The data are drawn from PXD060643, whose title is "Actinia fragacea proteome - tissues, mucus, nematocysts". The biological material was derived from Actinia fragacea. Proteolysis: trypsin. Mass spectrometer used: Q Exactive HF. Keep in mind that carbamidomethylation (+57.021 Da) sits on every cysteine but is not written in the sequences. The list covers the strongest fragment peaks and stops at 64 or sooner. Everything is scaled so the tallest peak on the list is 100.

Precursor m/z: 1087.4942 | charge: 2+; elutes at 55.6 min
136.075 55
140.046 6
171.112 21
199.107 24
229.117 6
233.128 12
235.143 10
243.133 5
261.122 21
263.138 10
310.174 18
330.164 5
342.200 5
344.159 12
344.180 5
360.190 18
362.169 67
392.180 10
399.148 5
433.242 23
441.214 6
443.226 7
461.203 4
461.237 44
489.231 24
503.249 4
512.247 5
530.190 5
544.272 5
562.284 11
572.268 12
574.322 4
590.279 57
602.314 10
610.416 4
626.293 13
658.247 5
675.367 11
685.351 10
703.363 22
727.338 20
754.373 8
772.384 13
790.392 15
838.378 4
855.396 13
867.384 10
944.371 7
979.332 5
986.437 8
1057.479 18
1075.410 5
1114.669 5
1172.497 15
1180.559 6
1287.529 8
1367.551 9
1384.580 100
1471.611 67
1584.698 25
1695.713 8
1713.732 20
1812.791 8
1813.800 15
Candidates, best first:
  TPYVELSPDDAMQTNAMYK [99%]
PTMs: none
Calculated monoisotopic mass: 2172.9708 Da
Matched intensity: 92%
Bond coverage: 16 of 18
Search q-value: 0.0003
Source protein: Metalloendopeptidase (LOC116301183, A0A6P8IH27)
Fragment ions: immonium Y 136.075, a2 171.112, b2 199.107, internal-VE 229.117, internal-PY-CO 233.128, internal-YV-CO 235.143, internal-EL 243.133, internal-PY 261.122, internal-YV 263.138, y2 310.174, internal-ELS 330.164, internal-VEL 342.200, b3-H2O 344.159, internal-PYV 360.190, b3 362.169, internal-YVE 392.180, internal-PDDA 399.148, a4 433.242, y3 441.214, b4-H2O 443.226, b4 461.237, internal-PYVE 489.231, y4 512.247, internal-PDDAM 530.190, a5 562.284, b5-H2O 572.268, b5 590.279, internal-PYVEL 602.314, y5 626.293, internal-PDDAMQ 658.247, a6 675.367, b6-H2O 685.351, b6 703.363, y6 727.338, b7-H2O 772.384, b7 790.392, y7-NH3 838.378, y7 855.396, y8 986.437, y9 1057.479, y10 1172.497, y11 1287.529, y12-NH3 1367.551, y12 1384.580, y13 1471.611, y14 1584.698, y15-H2O 1695.713, y15 1713.732, y16 1812.791, y16 iso1 1813.800